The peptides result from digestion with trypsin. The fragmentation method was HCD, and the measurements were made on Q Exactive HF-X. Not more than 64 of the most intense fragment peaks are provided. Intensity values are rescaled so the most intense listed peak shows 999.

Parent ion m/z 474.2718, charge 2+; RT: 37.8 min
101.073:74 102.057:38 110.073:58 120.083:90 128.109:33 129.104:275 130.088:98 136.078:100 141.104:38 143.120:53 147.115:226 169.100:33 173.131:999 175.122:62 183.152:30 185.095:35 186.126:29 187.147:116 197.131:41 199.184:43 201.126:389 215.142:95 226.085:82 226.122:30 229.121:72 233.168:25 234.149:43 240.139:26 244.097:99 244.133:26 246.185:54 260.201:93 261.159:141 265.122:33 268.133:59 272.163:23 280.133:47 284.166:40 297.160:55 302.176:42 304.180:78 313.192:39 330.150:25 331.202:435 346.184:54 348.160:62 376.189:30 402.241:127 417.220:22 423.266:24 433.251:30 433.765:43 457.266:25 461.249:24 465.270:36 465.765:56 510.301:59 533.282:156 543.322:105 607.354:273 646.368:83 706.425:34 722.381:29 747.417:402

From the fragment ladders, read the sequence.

At charge 2+, a precursor m/z of 474.2718 gives a neutral mass of 946.529 Da.

y series, C-terminal residue first, counted from water plus a proton (19.018):
y1 147.115: +128.097 = K
y2 234.149: +87.034 = S
y3 331.202: +97.053 = P
y4 402.241: +71.039 = A
y5 533.282: +131.041 = M
y6 646.368: +113.086 = L/I
y7 747.417: +101.049 = T
Delta mass, final y ion to intact peptide (MH+): 200.12 = perhaps L/I + S, or T + V (order unknown)

Reading from the N-terminal end, the b series starts at a proton (1.007):
b2 201.126: +200.119 = perhaps L/I + S, or T + V (order unknown)
b3 302.176: +101.050 = T

Result: <200.119>TLMAPSK, incomplete where a mass is shown. Read L as L or I.

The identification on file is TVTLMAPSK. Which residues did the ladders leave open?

TV accounts for the 200.119 gap (calc. 200.116).
The peptide's calculated mass is 946.516 Da.

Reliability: 0.99
Assignments: 147.115 -> y1, 234.149 -> y2, 331.202 -> y3, 402.241 -> y4, 533.282 -> y5, 646.368 -> y6, 747.417 -> y7, 201.126 -> b2, 302.176 -> b3, 129.104 -> y1-18, 130.088 -> y1-17, 313.192 -> y3-18, 284.166 -> b3-18, 173.131 -> a2, 465.270 -> precursor-18^2+, 141.104 -> AP-28 internal, 169.100 -> AP internal, 185.095 -> PS internal, 187.147 -> TL-28 internal, 197.131 -> TL-18 internal, 215.142 -> TL internal, 346.184 -> TLM internal, 417.220 -> TLMA internal
Looks chimeric with: ENVPSYLK [z=2] - 244.097 -> b2, 260.201 -> y2, 423.266 -> y3, 510.301 -> y4, 607.354 -> y5, 706.425 -> y6